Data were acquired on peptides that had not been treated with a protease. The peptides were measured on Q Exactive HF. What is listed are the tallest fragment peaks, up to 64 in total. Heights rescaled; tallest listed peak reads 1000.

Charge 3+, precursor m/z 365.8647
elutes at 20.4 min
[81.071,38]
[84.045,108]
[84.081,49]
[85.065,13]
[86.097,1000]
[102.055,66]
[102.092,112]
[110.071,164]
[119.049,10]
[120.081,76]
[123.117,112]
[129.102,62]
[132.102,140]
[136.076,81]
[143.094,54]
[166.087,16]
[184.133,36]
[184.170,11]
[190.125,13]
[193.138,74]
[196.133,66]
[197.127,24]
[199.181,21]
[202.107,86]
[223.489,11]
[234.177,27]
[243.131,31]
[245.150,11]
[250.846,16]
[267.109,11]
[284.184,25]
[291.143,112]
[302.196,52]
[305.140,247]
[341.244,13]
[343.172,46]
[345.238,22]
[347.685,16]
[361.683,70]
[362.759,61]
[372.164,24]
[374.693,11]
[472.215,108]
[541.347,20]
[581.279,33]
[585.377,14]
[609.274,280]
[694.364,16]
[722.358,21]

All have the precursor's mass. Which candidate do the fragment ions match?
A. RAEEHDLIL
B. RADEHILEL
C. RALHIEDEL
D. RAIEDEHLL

RADEHILEL, option B.

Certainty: 99%
Matched peaks:
ion	m/z
y1	132.102
b3	343.172
b4	472.215
b5	609.274
b5++	305.140
b6	722.358
b6++	361.683
y2-H2O	243.131
a5	581.279
a6	694.364
int. EH	267.109
immonium E-H2O	84.045
immonium L/I	86.097
immonium E	102.055
immonium H	110.071